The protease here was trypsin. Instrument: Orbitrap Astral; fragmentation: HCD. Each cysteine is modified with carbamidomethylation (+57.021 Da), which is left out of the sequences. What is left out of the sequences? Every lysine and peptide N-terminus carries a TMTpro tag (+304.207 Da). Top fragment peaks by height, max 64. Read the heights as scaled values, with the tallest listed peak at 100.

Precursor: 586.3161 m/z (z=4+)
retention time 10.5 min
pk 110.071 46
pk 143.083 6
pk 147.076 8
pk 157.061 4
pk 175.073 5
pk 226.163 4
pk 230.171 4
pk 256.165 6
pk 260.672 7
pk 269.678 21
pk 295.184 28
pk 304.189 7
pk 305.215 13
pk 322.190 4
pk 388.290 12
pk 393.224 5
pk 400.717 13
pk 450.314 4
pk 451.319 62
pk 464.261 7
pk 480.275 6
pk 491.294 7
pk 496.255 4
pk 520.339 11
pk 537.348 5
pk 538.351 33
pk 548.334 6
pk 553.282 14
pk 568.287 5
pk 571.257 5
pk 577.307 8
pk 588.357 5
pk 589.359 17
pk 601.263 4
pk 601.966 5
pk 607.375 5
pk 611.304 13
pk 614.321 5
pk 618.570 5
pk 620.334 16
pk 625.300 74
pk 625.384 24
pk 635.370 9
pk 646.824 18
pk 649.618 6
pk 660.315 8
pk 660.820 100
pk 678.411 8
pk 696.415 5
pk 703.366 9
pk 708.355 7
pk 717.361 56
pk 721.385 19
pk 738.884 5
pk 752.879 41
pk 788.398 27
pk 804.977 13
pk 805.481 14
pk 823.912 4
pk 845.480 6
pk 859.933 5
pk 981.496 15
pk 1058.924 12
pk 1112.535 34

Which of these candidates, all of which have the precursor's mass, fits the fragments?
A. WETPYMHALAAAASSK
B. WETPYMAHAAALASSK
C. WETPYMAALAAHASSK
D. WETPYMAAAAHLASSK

Candidate A. Compare the matched b and y ions: 17 for A, 13 for B, 12 for C and 12 for D.

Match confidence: confident
Fragment ions:
  660.820 b8²⁺
  625.300 b7²⁺
  451.319 y1
  717.361 b9²⁺
  110.071 imm(H)
  752.879 b10²⁺
  1112.535 b6
  538.351 y2
  788.398 b11²⁺
  625.384 y3
  269.678 y2²⁺
  721.385 b3
  620.334 b2
  981.496 b5
  305.215 intact tag
  520.339 y2-H2O
  703.366 b3-H2O
  678.411 y4-H2O
  147.076 internal SS-CO
  491.294 b1
  708.355 b9-H2O²⁺
  260.672 y2-H2O²⁺
  304.189 y3-H2O²⁺
  256.165 internal ALA
  143.083 internal AA
  393.224 internal HALA
  696.415 y4
  607.375 y3-H2O
  175.073 internal SS
  226.163 y1²⁺
  157.061 internal SS-H2O
  823.912 b12²⁺